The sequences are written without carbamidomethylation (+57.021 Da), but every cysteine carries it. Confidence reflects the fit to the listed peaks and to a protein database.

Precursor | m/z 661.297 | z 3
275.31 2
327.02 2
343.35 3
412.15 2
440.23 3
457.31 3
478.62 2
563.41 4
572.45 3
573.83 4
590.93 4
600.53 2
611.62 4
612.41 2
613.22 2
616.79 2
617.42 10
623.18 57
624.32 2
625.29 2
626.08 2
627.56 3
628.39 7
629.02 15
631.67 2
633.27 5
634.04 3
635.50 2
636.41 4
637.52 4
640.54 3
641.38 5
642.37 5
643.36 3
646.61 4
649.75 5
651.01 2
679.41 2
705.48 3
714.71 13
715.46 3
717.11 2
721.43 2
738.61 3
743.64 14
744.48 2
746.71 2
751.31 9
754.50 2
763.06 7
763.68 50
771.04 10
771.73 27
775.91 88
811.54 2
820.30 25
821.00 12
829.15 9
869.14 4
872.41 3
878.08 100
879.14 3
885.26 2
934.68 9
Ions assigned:
m/z 343.35: b4
m/z 440.23: b5-NH3
m/z 457.31: b5
m/z 572.45: y9 2+
m/z 573.83: y10-H3PO4 2+
m/z 623.18: y10 2+
m/z 629.02: precursor-H3PO4 3+
m/z 714.71: y12 2+ or y13-H3PO4 2+
m/z 763.68: y13 2+
m/z 771.73: y14-H3PO4 2+
m/z 820.30: y14 2+
m/z 829.15: y15-H3PO4 2+
m/z 878.08: y15 2+
m/z 934.68: y16 2+
Sequence: GGIDNPAITS[Phospho]DQEVDDKK - 75% / GGIDNPAIT[Phospho]SDQEVDDKK - 20%
Same sequence; the site is what is uncertain.

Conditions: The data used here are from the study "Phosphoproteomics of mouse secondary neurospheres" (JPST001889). The biological material was derived from Mus musculus. The study asks whether chitinase-like protein 3 (CHIL3), secreted by endothelial colony-forming cells, acts as a niche factor for neural stem cells. Mouse secondary neurospheres were cultured with recombinant CHIL3 or with control medium plus FGF-2 and EGF for 3 or 7 days, and their phosphoproteomes were compared by label-free nanoLC-MS/MS. Sample conditions: material: secondary neurospheres (neural stem cells). Proteolysis was carried out with trypsin. The data come from LTQ Orbitrap. Fragment m/z values are accurate only to about 0.5.